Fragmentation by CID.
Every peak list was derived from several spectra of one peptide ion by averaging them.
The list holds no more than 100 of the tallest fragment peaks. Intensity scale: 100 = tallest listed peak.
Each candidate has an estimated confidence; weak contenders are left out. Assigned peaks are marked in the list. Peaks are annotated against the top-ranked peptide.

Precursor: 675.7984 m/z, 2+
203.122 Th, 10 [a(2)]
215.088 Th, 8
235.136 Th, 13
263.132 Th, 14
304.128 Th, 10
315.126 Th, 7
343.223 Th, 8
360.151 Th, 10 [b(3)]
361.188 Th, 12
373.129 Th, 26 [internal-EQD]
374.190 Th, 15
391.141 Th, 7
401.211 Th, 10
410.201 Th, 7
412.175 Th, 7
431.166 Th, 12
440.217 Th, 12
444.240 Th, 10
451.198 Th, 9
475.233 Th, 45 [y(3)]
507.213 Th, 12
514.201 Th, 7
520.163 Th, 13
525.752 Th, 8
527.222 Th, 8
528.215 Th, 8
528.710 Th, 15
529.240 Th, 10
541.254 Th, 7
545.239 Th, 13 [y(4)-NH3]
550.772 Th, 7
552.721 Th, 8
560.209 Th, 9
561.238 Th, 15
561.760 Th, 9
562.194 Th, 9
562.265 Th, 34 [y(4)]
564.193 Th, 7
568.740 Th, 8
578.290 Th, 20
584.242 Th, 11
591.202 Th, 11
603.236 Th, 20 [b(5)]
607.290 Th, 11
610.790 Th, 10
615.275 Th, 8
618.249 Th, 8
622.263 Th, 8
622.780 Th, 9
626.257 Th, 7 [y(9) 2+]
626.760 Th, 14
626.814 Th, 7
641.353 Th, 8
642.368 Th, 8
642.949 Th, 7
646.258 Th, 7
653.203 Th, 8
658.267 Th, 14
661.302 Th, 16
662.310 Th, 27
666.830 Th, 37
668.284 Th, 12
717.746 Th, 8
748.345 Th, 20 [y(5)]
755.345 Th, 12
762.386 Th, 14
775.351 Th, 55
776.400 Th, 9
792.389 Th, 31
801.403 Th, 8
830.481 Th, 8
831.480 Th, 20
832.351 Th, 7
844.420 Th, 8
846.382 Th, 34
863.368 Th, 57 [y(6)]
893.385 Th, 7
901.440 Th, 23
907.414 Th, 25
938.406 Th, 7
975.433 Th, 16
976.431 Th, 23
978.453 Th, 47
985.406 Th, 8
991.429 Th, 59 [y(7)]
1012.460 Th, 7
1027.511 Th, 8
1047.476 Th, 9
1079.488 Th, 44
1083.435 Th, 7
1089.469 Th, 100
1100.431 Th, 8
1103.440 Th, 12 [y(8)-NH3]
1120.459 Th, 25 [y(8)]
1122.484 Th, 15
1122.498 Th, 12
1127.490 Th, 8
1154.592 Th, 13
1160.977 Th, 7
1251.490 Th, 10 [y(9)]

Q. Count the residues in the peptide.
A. Peptide length = 10 residues.

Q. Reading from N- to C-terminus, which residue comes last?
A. Arginine, symbol R.

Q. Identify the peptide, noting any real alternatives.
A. VMEQDWSWNR
ID confidence: 99%

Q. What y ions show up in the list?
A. y3, y4, y5, y6, y7, y8 and y9.